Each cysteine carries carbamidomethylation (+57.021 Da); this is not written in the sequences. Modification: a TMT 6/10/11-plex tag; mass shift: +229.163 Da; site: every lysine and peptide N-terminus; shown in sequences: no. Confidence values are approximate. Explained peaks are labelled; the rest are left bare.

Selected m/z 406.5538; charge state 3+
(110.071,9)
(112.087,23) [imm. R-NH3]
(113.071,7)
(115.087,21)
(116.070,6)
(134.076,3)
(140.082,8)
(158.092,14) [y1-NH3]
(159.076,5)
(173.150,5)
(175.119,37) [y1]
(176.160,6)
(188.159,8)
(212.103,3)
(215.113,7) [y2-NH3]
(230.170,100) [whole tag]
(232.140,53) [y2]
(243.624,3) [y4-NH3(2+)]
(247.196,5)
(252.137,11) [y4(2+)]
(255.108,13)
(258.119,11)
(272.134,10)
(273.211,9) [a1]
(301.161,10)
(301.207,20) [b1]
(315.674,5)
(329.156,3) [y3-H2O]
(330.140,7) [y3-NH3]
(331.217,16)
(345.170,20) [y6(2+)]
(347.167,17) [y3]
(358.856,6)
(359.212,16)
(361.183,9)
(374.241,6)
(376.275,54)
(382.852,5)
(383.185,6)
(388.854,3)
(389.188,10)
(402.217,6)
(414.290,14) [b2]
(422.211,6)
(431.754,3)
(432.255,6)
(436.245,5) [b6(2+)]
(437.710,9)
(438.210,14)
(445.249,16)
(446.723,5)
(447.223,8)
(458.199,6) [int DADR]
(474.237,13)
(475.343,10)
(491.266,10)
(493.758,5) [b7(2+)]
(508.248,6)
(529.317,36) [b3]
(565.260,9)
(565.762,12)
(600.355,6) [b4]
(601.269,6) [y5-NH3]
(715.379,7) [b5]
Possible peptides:
1. ALDADRDGR: 99%
Chemical formula: C46[13C]4H85N16[15N]O18; Calculated monoisotopic mass: 1216.6363 Da; Mass error: +2.7 ppm; Explained intensity: 51%; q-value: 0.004; Protein: EF-hand domain-containing protein (CHLRE_14g609202v5, A0A2K3CX80); Position in protein: 643-651; Protein's organism: Chlamydomonas reinhardtii; Measured neutral mass: 1216.640 Da

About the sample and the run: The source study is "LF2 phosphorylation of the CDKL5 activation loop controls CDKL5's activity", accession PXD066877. The biological material was derived from Chlamydomonas reinhardtii. The study asks how the kinase CDKL5 (LF5) is activated by LF2 and how its loss changes cilia in Chlamydomonas. Purified flagella from wild type and lf5 mutant cells, along with CDKL5 mutant and rescued strains, were compared by TMT-labelled proteomics and phosphoproteomics. Each run holds a TMT mix of several strains. Conditions of this sample: method: TMT 6-plex, Q Exactive Plus. Proteolysis: trypsin. The fragmentation method was HCD.